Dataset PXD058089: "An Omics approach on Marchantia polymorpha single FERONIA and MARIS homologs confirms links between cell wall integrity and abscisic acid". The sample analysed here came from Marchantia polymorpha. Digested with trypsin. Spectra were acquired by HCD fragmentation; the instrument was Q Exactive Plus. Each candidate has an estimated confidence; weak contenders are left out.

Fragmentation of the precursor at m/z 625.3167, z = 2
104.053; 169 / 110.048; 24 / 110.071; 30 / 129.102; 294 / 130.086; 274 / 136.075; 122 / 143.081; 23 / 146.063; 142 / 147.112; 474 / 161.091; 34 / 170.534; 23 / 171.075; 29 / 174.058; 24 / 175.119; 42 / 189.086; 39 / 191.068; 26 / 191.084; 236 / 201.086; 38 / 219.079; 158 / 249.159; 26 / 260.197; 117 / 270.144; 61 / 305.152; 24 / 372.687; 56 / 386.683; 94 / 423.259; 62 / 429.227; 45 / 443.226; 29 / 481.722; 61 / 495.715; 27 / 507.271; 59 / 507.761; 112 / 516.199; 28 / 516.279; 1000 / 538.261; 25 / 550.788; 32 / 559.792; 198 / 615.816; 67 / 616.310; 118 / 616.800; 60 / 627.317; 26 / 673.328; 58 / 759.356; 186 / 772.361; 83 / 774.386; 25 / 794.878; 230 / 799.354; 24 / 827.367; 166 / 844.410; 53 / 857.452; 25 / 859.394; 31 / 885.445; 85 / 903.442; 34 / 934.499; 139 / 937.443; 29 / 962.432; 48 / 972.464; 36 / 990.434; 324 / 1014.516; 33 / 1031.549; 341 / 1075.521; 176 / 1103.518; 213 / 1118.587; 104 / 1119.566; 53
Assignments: 147.11 (y1); 260.20 (y2); 423.26 (y3); 934.50 (y7); 1031.55 (y8); 516.28 (y8++); 1118.59 (y9); 559.79 (y9++); 219.08 (b2); 827.37 (b7); 990.43 (b8); 495.72 (b8++); 1103.52 (b9); 129.10 (y1-H2O); 130.09 (y1-NH3); 1014.52 (y8-NH3); 507.27 (y8-H2O++); 507.76 (y8-NH3++); 550.79 (y9-H2O++); 191.08 (a2); 962.43 (a8); 1075.52 (a9); 616.31 (p-H2O++); 616.80 (p-NH3++); 772.36 (PPREEY internal); 104.05 (Imm-M); 136.08 (Imm-Y)
Call: MSPPREEYIK - 99%
Mods: none
Formula: C55H88N14O17S
Monoisotopic mass: 1248.6173 Da
Explained intensity: 73%
Stretches of unproven order: P4-E7